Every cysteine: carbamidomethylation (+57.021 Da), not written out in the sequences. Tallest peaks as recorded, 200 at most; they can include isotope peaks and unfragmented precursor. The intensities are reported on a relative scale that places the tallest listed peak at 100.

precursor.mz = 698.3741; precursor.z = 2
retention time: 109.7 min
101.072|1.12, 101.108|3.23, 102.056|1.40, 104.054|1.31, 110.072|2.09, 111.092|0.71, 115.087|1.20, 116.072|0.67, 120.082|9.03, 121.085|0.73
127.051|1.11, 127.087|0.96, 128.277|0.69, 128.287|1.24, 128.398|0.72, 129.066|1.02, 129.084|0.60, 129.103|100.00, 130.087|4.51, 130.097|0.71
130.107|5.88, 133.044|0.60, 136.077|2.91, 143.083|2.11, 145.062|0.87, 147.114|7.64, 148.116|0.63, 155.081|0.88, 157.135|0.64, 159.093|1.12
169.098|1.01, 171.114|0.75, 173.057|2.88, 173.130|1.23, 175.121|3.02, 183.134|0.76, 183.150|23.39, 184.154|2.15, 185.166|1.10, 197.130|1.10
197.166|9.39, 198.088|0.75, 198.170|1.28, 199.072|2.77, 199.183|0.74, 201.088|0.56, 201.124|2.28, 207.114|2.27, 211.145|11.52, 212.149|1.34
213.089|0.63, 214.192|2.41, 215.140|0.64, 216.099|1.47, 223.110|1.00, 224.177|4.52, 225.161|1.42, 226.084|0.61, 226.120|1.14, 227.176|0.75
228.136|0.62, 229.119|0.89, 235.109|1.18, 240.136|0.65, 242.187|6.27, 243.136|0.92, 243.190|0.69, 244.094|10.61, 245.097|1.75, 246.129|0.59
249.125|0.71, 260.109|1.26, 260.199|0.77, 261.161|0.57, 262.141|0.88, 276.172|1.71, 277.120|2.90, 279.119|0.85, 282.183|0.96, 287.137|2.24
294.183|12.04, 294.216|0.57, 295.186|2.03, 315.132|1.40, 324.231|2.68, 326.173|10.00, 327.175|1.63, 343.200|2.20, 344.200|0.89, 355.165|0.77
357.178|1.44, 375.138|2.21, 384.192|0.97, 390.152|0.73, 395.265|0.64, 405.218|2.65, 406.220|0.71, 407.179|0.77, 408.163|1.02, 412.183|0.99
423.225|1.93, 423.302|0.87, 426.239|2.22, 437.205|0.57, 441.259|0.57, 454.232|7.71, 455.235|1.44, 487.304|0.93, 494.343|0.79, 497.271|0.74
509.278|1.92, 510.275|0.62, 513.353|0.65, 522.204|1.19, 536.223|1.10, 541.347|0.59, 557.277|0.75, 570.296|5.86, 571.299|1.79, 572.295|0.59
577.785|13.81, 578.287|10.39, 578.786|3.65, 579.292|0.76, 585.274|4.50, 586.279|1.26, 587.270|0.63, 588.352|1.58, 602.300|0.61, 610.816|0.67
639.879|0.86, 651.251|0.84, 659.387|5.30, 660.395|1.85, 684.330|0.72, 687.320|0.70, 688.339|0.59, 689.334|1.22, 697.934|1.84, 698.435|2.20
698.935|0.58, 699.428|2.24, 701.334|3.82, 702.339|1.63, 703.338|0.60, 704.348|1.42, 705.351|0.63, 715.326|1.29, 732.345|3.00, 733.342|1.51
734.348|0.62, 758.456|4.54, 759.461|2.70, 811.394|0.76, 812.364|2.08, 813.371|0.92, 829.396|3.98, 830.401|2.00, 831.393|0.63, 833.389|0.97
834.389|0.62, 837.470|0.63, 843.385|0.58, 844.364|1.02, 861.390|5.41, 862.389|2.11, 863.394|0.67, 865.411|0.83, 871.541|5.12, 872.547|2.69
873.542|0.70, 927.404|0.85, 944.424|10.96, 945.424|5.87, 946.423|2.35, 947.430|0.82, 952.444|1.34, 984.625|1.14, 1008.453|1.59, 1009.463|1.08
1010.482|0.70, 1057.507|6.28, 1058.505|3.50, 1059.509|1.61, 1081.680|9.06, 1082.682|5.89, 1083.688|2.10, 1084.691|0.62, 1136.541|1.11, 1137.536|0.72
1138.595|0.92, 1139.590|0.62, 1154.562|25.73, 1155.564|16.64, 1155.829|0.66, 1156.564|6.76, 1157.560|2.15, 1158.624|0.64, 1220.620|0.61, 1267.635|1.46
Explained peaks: 147.114 [y1 +K], 294.183 [y2 +F], 423.225 [y3 +E], 570.296 [y4 +F], 701.334 [y5 +M], 829.396 [y6 +Q], 944.424 [y7 +D], 1057.507 [y8 +L], 1154.562 [y9 +P], 577.785 [y9^2], 1267.635 [y10 +I], 242.187 [b2 +KI], 129.103 [y1-18], 130.087 [y1-17], 276.172 [y2-18], 405.218 [y3-18], 812.364 [y6-17], 927.404 [y7-17], 1136.541 [y9-18], 224.177 [b2-18], 225.161 [b2-17], 101.108 [a1], 214.192 [a2], 324.231 [IPL internal], 326.173 [PLD internal], 357.178 [LDQ internal], 375.138 [DQM internal], 390.152 [MFE-18 internal], 407.179 [QMF internal], 408.163 [MFE internal], 454.232 [PLDQ internal], 522.204 [DQMF internal], 536.223 [QMFE internal], 585.274 [PLDQM internal], 732.345 [PLDQMF internal], 101.072 [Q immonium], 102.056 [E immonium], 104.054 [M immonium], 120.082 [F immonium], 121.085 [F immonium isotope], 130.107 [y1-18 isotope], 148.116 [y1 isotope], 243.190 [b2 isotope], 295.186 [y2 isotope], 327.175 [PLD internal isotope], 406.220 [y3-18 isotope], 455.235 [PLDQ internal isotope], 571.299 [y4 isotope], 578.287 [y9^2 isotope], 578.786 [y9^2 2nd isotope], 579.292 [y9^2 3rd isotope], 586.279 [PLDQM internal isotope], 702.339 [y5 isotope], 703.338 [y5 2nd isotope], 733.342 [PLDQMF internal isotope], 734.348 [PLDQMF internal 2nd isotope], 813.371 [y6-17 isotope], 830.401 [y6 isotope], 945.424 [y7 isotope], 946.423 [y7 2nd isotope], 947.430 [y7 3rd isotope], 1058.505 [y8 isotope], 1059.509 [y8 2nd isotope], 1137.536 [y9-18 isotope], 1155.564 [y9 isotope], 1156.564 [y9 2nd isotope], 1157.560 [y9 3rd isotope]
First choice: KIPLDQMFEFK (confident)
Molecular formula: C66H102N14O17S
Calculated monoisotopic mass: 1394.7268 Da
Mass error: +4.9 ppm
Share of listed intensity explained: 61%
From protein: Mitochondrial 54S ribosomal protein YmL3 (MRPL3, Q5A798)
Protein positions: 289-299
Neutral mass: 1394.734 Da
Residues the ladder does not order: none

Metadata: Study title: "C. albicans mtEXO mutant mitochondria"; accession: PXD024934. This one is from Candida albicans. Peptides were produced with trypsin as the protease. MS instrument: LTQ Orbitrap Elite | fragmentation: HCD.